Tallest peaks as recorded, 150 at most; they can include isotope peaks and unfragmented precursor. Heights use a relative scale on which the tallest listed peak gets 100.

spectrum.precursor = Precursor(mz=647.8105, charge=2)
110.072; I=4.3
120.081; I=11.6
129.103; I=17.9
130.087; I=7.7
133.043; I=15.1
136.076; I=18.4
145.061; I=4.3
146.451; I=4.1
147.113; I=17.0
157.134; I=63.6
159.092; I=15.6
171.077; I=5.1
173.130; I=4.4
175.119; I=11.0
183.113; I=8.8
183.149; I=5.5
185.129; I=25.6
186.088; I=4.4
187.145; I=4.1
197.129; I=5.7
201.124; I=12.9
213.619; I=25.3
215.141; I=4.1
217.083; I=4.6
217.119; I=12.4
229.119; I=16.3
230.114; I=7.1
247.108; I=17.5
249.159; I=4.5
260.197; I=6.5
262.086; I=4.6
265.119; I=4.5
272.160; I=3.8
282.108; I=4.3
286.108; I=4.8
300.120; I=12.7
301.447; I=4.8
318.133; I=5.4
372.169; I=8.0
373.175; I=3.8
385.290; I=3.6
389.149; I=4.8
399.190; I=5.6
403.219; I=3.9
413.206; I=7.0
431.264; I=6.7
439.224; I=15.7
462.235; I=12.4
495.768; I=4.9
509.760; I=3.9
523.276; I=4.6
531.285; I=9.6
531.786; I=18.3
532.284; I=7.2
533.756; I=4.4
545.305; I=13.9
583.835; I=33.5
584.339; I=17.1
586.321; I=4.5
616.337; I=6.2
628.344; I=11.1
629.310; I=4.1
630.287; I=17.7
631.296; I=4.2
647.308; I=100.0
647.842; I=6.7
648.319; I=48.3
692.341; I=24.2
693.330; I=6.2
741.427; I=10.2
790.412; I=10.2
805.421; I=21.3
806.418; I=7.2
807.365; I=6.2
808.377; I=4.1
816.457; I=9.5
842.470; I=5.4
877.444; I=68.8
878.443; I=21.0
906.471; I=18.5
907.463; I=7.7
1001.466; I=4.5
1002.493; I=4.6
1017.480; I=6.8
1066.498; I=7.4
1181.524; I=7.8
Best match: LDC(+57.02)TIM(+15.99)NGNLK (confidence 99%)
Molecular formula: C52H91N15O19S2 | Error: +0.6 ppm | Share of listed intensity explained: 23% | Backbone bonds with an ion: 9 of 10 | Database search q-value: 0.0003 | Specificity: one end was not made by the enzyme
Annotated peaks: y(6) = 692.341, y(7) = 805.421, y(8) = 906.471, y(1)-H2O = 129.103, y(1) = 147.113, b(2) = 229.119, immonium C(cam) = 133.043, y(5) = 545.305, a(2) = 201.124, y(6)-CH4SO = 628.344, y(7)-CH4SO = 741.427, y(10) = 1181.524, y(1)-NH3 = 130.087, y(9) = 1066.498, y(7) 13C = 806.418, y(4) = 431.264, y(2) = 260.197, y(8)-CH4SO = 842.470, b(3) = 389.149, y(9) 2+ = 533.756, y(7) 2+ = 403.219

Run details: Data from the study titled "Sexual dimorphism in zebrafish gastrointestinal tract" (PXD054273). Sample origin: Danio rerio. The sample: material: gastrointestinal tract. Digestion protease: trypsin. For these measurements the instrument was Q Exactive HF and fragmentation was done by HCD.